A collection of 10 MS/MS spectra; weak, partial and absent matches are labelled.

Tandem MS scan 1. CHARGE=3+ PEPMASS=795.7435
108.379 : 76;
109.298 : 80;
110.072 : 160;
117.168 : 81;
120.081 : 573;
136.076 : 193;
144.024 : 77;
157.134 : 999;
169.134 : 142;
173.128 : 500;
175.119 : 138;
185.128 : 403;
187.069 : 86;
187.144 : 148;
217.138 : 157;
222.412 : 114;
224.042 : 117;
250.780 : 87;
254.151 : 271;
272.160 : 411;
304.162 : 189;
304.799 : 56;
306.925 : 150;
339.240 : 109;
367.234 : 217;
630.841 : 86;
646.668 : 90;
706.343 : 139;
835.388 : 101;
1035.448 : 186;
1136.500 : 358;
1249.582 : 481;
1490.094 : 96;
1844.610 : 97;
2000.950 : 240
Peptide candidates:
* ALSILTVSDHVLTGE[Methyl]ETTAEER | 35%
* other | 65%
Peak assignments:
110.07 → immonium H
157.13 → a2
175.12 → y1
185.13 → b2
254.15 → b3-H2O
272.16 → b3
304.16 → y2
367.23 → b4-H2O
706.34 → y6
835.39 → y7
1035.45 → y9
1136.50 → y10
1249.58 → y11
2000.95 → y18

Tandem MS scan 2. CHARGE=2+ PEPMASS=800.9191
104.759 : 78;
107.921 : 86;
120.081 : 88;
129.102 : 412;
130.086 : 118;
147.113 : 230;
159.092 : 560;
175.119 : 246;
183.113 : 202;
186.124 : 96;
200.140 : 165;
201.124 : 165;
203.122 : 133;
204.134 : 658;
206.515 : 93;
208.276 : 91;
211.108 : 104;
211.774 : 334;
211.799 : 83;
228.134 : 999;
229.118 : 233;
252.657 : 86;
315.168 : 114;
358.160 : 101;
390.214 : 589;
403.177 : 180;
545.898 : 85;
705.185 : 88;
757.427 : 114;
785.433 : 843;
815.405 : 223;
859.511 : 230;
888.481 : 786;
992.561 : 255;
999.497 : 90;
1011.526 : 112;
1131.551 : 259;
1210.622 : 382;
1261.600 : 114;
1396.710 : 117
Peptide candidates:
* RMDLIGVPEAQWGK as its M+1 isotope | 90%
Modifications: none; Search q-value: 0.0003; Order taken from the database: R1-D3, L4-V7, P8-E9, A10-Q11
Peak assignments:
129.10 → y1-H2O
130.09 → y1-NH3
147.11 → y1
159.09 → immonium W
186.12 → y2-H2O
201.12 → int DL-CO
204.13 → y2
229.12 → int DL
390.21 → y3
403.18 → b3
785.43 → b7
815.41 → y7
1011.53 → b9
1210.62 → b11
1396.71 → b12

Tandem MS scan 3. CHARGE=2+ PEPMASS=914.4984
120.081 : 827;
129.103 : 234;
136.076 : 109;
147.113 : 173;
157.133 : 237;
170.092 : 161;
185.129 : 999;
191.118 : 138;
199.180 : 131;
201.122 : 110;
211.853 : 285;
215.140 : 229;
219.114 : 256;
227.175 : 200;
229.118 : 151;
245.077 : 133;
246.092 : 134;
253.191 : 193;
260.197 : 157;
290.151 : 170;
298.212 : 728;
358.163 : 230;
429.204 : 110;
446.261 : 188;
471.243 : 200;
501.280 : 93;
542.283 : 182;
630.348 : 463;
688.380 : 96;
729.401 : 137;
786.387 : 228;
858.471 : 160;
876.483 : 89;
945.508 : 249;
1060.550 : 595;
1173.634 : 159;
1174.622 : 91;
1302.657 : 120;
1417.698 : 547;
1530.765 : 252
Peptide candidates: no peptide assigned

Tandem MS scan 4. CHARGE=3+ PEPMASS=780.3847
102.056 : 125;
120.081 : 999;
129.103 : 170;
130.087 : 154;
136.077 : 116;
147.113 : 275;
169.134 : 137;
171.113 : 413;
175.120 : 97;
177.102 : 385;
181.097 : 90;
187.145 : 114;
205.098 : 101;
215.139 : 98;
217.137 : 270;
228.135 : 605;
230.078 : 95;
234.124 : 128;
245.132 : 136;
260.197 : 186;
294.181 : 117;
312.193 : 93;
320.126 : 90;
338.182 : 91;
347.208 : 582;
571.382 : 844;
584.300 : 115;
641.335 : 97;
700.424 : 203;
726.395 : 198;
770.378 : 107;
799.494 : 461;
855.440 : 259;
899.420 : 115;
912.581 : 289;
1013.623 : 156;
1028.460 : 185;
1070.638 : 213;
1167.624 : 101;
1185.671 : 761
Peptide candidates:
* NRQELEEELNDLEFQIYR as its M+1 isotope | 90%
Modifications: none; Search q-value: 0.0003; Order taken from the database: N1-L5, L9-L12, F14-I16
Peak assignments:
102.06 → immonium E
120.08 → immonium F
136.08 → immonium Y
175.12 → y1
338.18 → y2
641.34 → b5
726.40 → y5
770.38 → b6
855.44 → y6
899.42 → b7
1028.46 → b8

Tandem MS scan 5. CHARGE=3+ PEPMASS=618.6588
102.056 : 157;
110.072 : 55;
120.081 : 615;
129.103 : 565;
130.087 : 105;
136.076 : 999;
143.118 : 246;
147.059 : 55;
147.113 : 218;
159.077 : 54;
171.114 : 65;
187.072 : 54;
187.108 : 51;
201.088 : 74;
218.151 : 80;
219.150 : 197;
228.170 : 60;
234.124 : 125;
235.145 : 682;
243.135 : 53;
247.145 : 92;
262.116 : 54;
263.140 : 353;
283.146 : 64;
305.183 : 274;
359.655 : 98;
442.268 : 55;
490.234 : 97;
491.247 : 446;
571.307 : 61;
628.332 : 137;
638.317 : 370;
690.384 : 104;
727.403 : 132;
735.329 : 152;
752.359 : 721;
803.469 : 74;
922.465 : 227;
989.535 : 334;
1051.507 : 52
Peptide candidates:
* VYVKGE[Methyl]LEGINFGESAK | 75%
* VYVK[Methyl]GELEGINFGESAK | 10%
* other | 15%
The fragments leave the site open.
Peak assignments for the leading candidate:
102.06 → immonium E
120.08 → immonium F
129.10 → y1-H2O
130.09 → y1-NH3
136.08 → immonium Y
143.12 → int GI-CO
147.11 → y1
159.08 → int SA
171.11 → int GI
187.07 → int EG
201.09 → int GE[Methyl]
218.15 → y2
228.17 → int VK
235.15 → a2
243.14 → int LE
263.14 → b2
305.18 → y3
442.27 → int KGE[Methyl]L
491.25 → y5
638.32 → y6
690.38 → b6
735.33 → y7-NH3
752.36 → y7
803.47 → b7
922.47 → y9
989.54 → b9
1051.51 → y10

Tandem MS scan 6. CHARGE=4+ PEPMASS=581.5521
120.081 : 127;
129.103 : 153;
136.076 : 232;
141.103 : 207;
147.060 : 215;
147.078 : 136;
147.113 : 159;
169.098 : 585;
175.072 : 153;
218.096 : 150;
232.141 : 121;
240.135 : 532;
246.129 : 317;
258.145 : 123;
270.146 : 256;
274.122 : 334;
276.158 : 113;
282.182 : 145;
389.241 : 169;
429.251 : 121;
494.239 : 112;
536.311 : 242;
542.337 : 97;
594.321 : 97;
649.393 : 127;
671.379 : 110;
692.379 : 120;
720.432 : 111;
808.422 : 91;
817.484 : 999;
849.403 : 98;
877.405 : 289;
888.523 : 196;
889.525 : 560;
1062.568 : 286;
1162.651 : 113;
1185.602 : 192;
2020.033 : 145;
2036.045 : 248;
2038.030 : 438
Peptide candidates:
* SSIPAADKAEAVVC[Propionamide]APALFLEK + a sodium ion in place of a proton (+21.982 Da) (site open) | 40%
* other | 60%
Peak assignments:
120.08 → immonium F
129.10 → y1-H2O
147.08 → a2
147.11 → y1
175.07 → b2
240.14 → int PAA
258.15 → y2-H2O
270.15 → b3-H2O
276.16 → y2
282.18 → int IPA
389.24 → y3
429.25 → int PALF
536.31 → y4
542.34 → int PALFL
649.39 → y5
671.38 → int PALFLE
720.43 → y6
817.48 → y7
888.52 → y8
1062.57 → y9
2036.05 → y19

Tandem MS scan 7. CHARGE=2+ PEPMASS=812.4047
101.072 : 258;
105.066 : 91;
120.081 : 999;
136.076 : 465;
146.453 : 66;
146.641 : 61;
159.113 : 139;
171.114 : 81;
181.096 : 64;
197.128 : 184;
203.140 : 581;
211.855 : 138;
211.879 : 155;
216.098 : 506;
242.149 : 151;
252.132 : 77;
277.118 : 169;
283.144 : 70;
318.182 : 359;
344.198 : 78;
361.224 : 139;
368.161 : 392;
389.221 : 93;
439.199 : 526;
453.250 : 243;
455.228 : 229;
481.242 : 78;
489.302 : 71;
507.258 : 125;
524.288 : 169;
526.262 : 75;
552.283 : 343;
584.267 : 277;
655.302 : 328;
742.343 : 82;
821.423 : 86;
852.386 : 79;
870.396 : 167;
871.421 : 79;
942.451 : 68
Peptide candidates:
* LGFYAPTAGQEASQIA | 80%
* other | 20%
Peak assignments:
101.07 → immonium Q
120.08 → immonium F
136.08 → immonium Y
171.11 → b2
203.14 → y2
318.18 → b3
368.16 → int GFY
439.20 → int GFYA
453.25 → a4
455.23 → int PTAGQ
481.24 → b4
524.29 → a5
552.28 → b5
584.27 → int PTAGQE
821.42 → b8

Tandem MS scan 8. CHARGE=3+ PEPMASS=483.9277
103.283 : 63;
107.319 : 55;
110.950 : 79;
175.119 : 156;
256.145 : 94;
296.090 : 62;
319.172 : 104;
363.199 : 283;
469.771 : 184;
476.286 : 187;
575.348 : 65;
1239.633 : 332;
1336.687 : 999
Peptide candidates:
* IPWDVLEVISTR with a sodium ion in place of a proton (+21.982 Da); the site is not settled | 90%
Peak assignments:
175.12 → y1
363.20 → y3
469.77 → y8^2+
476.29 → y4
575.35 → y5
1239.63 → y10
1336.69 → y11

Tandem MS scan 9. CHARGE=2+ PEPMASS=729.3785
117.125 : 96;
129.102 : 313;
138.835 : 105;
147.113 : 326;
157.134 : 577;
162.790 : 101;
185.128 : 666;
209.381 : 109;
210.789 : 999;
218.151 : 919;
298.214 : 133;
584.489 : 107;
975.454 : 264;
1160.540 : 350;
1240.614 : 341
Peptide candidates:
* ALINAGHRYEN[Deamidated]AK | 90%
Modifications: deamidation on N11; Precursor error: +0.1 ppm; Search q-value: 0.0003; Order taken from the database: A1-L2, N4-A5, G6-N11
Peak assignments:
129.10 → y1-H2O
147.11 → y1
157.13 → a2
185.13 → b2
218.15 → y2
298.21 → b3
975.45 → y8
1160.54 → y10
1240.61 → b11

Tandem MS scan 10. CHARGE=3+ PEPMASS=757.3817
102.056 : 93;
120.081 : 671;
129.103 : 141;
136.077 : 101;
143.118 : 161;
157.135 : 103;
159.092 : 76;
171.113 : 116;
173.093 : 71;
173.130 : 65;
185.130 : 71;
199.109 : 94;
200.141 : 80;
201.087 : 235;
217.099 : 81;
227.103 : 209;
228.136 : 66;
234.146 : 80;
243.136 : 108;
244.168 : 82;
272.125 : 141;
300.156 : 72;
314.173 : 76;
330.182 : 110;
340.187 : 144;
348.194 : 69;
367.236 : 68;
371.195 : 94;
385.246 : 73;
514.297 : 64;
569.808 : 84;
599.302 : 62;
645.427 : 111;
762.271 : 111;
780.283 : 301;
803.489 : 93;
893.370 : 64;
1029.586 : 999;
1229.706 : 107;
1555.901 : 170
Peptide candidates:
* QSGSASDM[Oxidation]IFSIPELIETLSK as its M+1 isotope | 90%
Modifications: oxidation on M8; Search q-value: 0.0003; Order taken from the database: Q1-M8, S11-I12, P13-E14, L15-L19, S20-K21
Peak assignments:
102.06 → immonium E
120.08 → immonium F
129.10 → y1-H2O
199.11 → int PE-CO
227.10 → int PE
234.15 → y2
243.14 → int EL
330.18 → int IFS-H2O
340.19 → int IPE
348.19 → int IFS
762.27 → b8-H2O
780.28 → b8
803.49 → y7
893.37 → b9
1029.59 → y9
1229.71 → y11

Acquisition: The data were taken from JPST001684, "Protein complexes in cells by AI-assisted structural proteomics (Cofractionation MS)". Sample: Bacillus subtilis subsp. subtilis str. 168. Peptides were produced with trypsin as the protease. Mass spectrometer: Q Exactive.